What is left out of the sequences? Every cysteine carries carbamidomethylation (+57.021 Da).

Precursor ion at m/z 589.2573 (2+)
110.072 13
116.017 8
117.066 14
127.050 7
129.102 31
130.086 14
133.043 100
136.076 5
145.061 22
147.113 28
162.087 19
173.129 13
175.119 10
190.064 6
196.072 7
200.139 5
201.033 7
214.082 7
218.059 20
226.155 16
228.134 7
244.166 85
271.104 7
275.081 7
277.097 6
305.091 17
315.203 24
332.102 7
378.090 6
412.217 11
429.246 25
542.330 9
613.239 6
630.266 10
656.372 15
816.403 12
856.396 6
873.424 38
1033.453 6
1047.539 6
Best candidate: SGCGCNINAPK
Reliability: very strong, 99%
Modified residues: only the fixed ones
Formula: C45H76N16O17S2
Monoisotopic mass: 1176.5016 Da
Error: -1.3 ppm
Explained intensity: 82%
Cleavages seen: 9 of 10
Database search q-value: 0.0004
From protein: Aurora kinase (LOC118267187, A0A2H1VUQ0)
Residues: 19-29
Stretches of unproven order: S1-G2
What each peak is: a2+ 117.066 | b2-H2O+ 127.050 | y1-H2O+ 129.102 | y1-NH3+ 130.086 | immonium C(cam) 133.043 | b2+ 145.061 | y1+ 147.113 | internal GC-CO 190.064 | internal NI-CO 200.139 | internal GC 218.059 | y2-H2O+ 226.155 | internal NI 228.134 | y2+ 244.166 | internal CN 275.081 | a3+ 277.097 | b3+ 305.091 | y3+ 315.203 | internal GCN 332.102 | internal CGC 378.090 | y4-NH3+ 412.217 | y4+ 429.246 | y5+ 542.330 | y6+ 656.372 | y7+ 816.403 | y8-NH3+ 856.396 | y8+ 873.424 | y9+ 1033.453

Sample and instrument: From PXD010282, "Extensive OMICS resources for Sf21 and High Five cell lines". The study's record names Spodoptera frugiperda and Trichoplusia ni. Sample details: strain: Sf21; material: cells; extract: tryptic peptides, high pH reversed-phase prefractionated; method: MaxQuant Andromeda peak list, HCD FTMS. The proteins were cleaved with trypsin. Where isotope peaks gave a fragment's charge, it was converted to its singly charged m/z.